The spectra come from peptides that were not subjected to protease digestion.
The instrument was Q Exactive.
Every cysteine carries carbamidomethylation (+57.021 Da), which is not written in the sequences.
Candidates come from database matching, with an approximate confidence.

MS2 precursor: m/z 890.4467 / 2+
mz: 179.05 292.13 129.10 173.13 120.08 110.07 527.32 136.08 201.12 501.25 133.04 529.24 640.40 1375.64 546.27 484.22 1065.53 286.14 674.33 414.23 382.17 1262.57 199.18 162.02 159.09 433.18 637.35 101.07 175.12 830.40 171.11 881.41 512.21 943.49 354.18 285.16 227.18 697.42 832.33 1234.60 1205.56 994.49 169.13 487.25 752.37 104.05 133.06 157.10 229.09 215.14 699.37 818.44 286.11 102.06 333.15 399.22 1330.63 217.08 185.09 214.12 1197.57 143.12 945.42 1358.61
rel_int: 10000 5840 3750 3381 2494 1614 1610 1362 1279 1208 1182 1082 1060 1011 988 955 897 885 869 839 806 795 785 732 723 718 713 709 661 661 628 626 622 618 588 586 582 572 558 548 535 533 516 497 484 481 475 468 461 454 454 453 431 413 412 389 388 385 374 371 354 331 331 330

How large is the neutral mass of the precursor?
Result 1778.879 Da; calc: (m/z − 1.00728) × 2.

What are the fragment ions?
104.05	immonium M
120.08	immonium F
133.04	immonium C(cam)
143.12	a2
171.11	b2
179.05	y1
199.18	int. II-CO
227.18	int. II
229.09	int. NN
285.16	b3
286.11	int. GNN
286.14	int. DGL
292.13	y2
382.17	b4-NH3
399.22	int. DGII
414.23	int. DGLK
433.18	int. GNNF
529.24	b5-NH3
546.27	b5
818.44	y7
832.33	b8-NH3
945.42	b9-NH3
1205.56	b11
1234.60	y11
1262.57	b12
1375.64	b13

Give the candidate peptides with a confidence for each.
  IGNNFMDGLKDGIILC (99%)

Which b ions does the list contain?
b2, b3, b5, b11, b12 and b13.

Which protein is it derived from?
Calponin-1 (Cnn1, Q08091), residues 46 to 61.